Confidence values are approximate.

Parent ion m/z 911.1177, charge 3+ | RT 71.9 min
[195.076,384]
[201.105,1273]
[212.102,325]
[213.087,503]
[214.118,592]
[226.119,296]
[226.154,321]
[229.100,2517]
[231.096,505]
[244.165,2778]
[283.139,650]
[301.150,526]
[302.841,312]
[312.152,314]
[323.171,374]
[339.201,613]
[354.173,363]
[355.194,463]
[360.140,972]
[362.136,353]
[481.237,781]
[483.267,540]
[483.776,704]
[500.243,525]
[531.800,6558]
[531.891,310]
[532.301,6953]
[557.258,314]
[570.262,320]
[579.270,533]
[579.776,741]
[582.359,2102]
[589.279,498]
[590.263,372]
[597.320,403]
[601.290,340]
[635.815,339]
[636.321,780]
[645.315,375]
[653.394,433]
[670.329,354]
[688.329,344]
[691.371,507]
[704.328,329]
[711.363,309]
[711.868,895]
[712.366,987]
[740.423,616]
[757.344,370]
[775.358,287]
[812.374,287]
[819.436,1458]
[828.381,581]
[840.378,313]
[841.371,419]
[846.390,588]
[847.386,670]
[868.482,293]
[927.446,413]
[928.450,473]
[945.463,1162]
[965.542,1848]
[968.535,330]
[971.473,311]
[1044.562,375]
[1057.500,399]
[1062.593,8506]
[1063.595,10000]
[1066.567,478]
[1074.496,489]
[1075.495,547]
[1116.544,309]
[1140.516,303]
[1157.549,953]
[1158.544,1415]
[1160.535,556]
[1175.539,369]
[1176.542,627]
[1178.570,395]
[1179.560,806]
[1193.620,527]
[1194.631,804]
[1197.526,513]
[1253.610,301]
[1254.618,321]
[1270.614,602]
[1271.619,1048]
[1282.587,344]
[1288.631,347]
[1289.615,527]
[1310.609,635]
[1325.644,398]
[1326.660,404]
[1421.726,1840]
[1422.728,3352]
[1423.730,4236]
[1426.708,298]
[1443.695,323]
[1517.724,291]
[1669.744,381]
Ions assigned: b3+ at 214.118, y2-H2O+ at 226.154, y2+ at 244.165, b4-H2O+ at 283.139, b4+ at 301.150, internal-PPQ at 323.171, internal-PIQ at 339.201, b5-H2O+ at 354.173, y3-NH3+ at 355.194, internal-PMM at 360.140, internal-PPQSA at 481.237, y9++ at 483.267, b6+ at 500.243, y10++ at 531.800, y10++ iso1 at 532.301, y5+ at 582.359, y11++ at 597.320, b7+ at 601.290, y6+ at 653.394, b8-H2O+ at 670.329, b8+ at 688.329, y13++ at 711.363, y7+ at 740.423, b9-H2O+ at 757.344, b9+ at 775.358, b10-H2O+ at 828.381, b10+ at 846.390, y8+ at 868.482, b11-H2O+ at 927.446, b11-NH3+ at 928.450, b11+ at 945.463, y9+ at 965.542, y10-H2O+ at 1044.562, y20-NH3++ at 1057.500, y10+ at 1062.593, y10+ iso1 at 1063.595, y21++ at 1116.544, y11+ at 1193.620, b13+ at 1197.526, b14+ at 1310.609, y13+ at 1421.726, b17+ at 1669.744
Peptide: AAASAQTSSAVETLPMMPPQSAPIQPK plus a sodium ion in place of a proton (+21.982 Da), site not determined (highly likely)
Protein match: Treacle protein (Tcof1, O08784)
Organism: Mus musculus
Observed mass: 2730.331 Da

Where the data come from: The biological source of the sample is Mus musculus. Proteins were proteolysed with trypsin. Instrument: Q Exactive HF-X (fragmentation by HCD).